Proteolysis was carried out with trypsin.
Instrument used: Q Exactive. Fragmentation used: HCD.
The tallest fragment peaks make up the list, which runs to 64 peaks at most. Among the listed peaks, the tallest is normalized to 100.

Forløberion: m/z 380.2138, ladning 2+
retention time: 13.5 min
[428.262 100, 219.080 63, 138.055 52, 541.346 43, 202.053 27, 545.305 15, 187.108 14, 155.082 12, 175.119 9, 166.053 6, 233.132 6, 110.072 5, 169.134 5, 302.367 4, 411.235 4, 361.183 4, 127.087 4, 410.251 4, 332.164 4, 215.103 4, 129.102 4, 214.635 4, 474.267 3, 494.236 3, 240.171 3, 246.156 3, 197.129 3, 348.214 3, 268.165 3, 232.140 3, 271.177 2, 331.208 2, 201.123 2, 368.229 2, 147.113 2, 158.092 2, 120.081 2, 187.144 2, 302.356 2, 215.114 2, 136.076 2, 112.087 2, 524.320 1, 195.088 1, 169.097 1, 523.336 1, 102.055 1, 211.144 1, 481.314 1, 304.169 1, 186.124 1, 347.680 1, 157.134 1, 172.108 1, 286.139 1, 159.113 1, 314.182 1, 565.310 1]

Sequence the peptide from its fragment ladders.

In neutral form, the 2+ precursor at m/z 380.2138 has a mass of 758.413 Da.

y ladder (C-terminus first), start = water + proton (19.018):
y1 175.119: +156.101 = R
y2 232.140: +57.021 = G
y3 331.208: +99.068 = V
y4 428.262: +97.054 = P
y5 541.346: +113.084 = L/I
Intact peptide (MH+) less the final y ion: 218.07 = a gap (could be A + M(+15.99), or M + S, in either order)

Start at 1.007 (a proton) and follow the b series from the N-terminus:
b2 219.080: +218.073 = a gap (could be A + M(+15.99), or M + S, in either order)
b3 332.164: +113.084 = L/I

Together the steps give <gap 218.073>LPVGR, with each open stretch written as its mass. Read L as L or I.

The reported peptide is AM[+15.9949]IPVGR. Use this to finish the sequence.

218.073 Da is AM[+15.9949], whose residues add up to 218.073.
Total: 758.411 Da calculated, 758.413 Da from the precursor.

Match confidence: 0.99
Fragment ions: y4 (428.262), b2 (219.080), y5 (541.346), b2-CH4SO (155.082), y1 (175.119), internal PV-CO (169.134), y4-NH3 (411.235), y4-H2O (410.251), b3 (332.164), y4++ (214.635), internal PV (197.129), precursor-CH4SO++ (348.214), b3-CH4SO (268.165), y2 (232.140), y5++ (271.177), y3 (331.208), y1-NH3 (158.092), y2-NH3 (215.114), Imm-R-NH3 (112.087), y5-NH3 (524.320), internal IP (211.144), a3 (304.169), y3-NH3 (314.182)